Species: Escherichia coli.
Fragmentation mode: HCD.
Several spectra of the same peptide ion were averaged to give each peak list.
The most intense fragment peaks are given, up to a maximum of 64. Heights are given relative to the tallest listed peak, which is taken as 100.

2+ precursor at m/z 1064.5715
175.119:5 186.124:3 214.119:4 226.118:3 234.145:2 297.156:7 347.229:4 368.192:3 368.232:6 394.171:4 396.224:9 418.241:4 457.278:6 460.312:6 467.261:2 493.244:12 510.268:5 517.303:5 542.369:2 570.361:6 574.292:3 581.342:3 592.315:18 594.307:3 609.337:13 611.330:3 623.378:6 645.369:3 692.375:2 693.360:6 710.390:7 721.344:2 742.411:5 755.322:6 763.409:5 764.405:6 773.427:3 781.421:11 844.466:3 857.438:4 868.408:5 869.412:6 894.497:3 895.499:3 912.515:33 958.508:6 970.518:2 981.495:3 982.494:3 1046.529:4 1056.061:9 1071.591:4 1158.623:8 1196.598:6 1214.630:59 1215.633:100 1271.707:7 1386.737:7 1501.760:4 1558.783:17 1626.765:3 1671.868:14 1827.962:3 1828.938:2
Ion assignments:
mz,ion
175.12,y1
418.24,y4
645.37,y6
773.43,y7
844.47,y8
958.51,y9
1071.59,y10
1158.62,y11
1271.71,y12
1386.74,y13
1501.76,y14
1558.78,y15
1671.87,y16
1827.96,y18
457.28,b5
570.36,b6
742.41,b8
857.44,b9
970.52,b10
542.37,a6
1056.06,p-NH3++
1828.94,y18 isotope
Candidate: KTAGVLGDDLSLNAQQVSGVR
Probability correct: 0.99
PTMs: none
Elemental formula: C89H154N28O32
Calculated monoisotopic mass: 2127.1284 Da
Share of listed intensity explained: 24%
Cleavages seen: 14 of 20
Protein's organism: Escherichia coli